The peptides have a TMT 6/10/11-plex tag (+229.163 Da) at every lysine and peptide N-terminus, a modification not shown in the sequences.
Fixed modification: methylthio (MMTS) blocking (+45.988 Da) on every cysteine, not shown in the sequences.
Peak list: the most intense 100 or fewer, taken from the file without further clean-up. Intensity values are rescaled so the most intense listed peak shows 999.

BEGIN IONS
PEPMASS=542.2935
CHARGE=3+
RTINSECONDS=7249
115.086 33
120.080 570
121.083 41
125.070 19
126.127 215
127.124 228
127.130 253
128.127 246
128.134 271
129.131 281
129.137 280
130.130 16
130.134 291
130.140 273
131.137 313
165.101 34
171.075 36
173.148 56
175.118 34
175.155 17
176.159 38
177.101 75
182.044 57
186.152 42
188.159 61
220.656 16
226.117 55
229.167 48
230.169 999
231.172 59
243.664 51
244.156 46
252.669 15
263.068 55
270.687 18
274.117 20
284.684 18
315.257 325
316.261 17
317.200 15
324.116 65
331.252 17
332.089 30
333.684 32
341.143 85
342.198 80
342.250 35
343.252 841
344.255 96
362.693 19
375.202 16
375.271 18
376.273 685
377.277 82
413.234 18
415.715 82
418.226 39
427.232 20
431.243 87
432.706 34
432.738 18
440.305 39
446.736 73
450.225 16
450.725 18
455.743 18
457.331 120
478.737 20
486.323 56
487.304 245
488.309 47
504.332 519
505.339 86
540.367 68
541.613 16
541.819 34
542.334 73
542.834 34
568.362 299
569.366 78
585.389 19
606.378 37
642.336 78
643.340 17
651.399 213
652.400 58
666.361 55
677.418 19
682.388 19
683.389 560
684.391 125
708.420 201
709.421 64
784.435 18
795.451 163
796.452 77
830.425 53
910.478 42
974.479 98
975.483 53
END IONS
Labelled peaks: 376.273 is y(1) | 504.332 is y(2) | 252.669 is y(2)++ | 651.399 is y(3) | 708.420 is y(4) | 795.451 is y(5) | 343.252 is b(1) | 440.305 is b(2) | 568.362 is b(3) | 683.389 is b(4) | 830.425 is b(5) | 974.479 is b(7) | 486.323 is y(2)-H2O | 487.304 is y(2)-NH3 | 244.156 is y(2)-NH3++ | 666.361 is b(4)-NH3 | 910.478 is b(7)-CH4SO | 315.257 is a(1) | 540.367 is a(3) | 226.117 is int. PQ | 263.068 is int. DM(ox) | 341.143 is int. PQD | 120.080 is imm F | 230.169 is intact tag | 126.127 is reporter ion | 127.124 is reporter ion | 127.130 is reporter ion | 128.127 is reporter ion | 128.134 is reporter ion | 129.131 is reporter ion | 129.137 is reporter ion | 130.130 is reporter ion | 130.134 is reporter ion | 130.140 is reporter ion | 131.137 is reporter ion | 121.083 is imm F M+1 | 231.172 is intact tag M+1 | 316.261 is a(1) M+1 | 344.255 is b(1) M+1 | 377.277 is y(1) M+1 | 488.309 is y(2)-NH3 M+1 | 505.339 is y(2) M+1 | 569.366 is b(3) M+1 | 652.400 is y(3) M+1 | 684.391 is b(4) M+1 | 709.421 is y(4) M+1 | 796.452 is y(5) M+1 | 975.483 is b(7) M+1
Top hit: LPQDM(ox)SGFQK [99%]
Modifications: oxidation on M5
Molecular formula: C66[13C]8H119N15[15N]2O21S
Theoretical neutral mass: 1623.8696 Da
Intensity explained: 84%
Bond coverage: 9 of 9
Order not shown by the fragments: none

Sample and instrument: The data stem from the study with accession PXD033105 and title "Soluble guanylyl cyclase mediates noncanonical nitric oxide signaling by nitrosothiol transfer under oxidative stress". Species in the dataset: Mus musculus and Rattus norvegicus. The digesting enzyme was trypsin. Note that the instrument was Q Exactive HF.